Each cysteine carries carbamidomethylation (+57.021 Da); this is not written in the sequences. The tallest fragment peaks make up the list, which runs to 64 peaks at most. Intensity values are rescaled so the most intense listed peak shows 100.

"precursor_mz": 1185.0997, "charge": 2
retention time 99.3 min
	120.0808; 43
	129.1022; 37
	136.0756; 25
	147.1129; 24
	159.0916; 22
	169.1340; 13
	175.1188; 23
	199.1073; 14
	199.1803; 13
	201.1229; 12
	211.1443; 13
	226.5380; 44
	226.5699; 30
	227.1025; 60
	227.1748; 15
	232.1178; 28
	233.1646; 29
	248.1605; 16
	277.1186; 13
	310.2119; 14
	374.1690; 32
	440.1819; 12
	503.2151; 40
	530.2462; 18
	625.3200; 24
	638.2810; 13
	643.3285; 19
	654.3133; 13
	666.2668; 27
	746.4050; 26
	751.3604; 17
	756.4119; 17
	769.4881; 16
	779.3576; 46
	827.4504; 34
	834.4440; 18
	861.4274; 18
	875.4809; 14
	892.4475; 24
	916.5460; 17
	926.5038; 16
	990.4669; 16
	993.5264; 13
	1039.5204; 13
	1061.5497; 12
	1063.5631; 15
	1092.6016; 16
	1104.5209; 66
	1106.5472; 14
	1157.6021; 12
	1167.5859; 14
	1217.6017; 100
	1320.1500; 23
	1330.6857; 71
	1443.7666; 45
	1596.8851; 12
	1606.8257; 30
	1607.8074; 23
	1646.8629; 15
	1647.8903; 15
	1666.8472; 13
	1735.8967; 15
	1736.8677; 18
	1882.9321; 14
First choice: FIPEFEYLIINEDLEESIR, 99%
Monoisotopic mass: 2368.1838 Da; Error: +0.4 ppm; Cleavages seen: 12 of 18; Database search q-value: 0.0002; Species: Fervidobacterium pennivorans; Precursor neutral mass: 2368.185 Da; Residues the ladder does not order: F1-E4, E15-I18
Peak identities: 120.0808 immonium F, 136.0756 immonium Y, 175.1188 y1, 233.1646 a2, 374.1690 internal PEF, 440.1819 internal FEY, 503.2151 internal PEFE, 746.4050 y6, 779.3576 internal PEFEYL, 861.4274 y7, 990.4669 y8, 1039.5204 b8, 1104.5209 y9, 1217.6017 y10, 1330.6857 y11, 1443.7666 y12, 1606.8257 y13, 1735.8967 y14, 1736.8677 b14, 1882.9321 y15

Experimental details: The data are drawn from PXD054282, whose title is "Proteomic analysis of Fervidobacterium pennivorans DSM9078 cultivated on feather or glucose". The sample was prepared from Fervidobacterium pennivorans DSM 9078. Sample details: strain: DSM 9078; genome: CP003260. Peptides were generated by digestion with trypsin. Spectra from Orbitrap Exploris 480.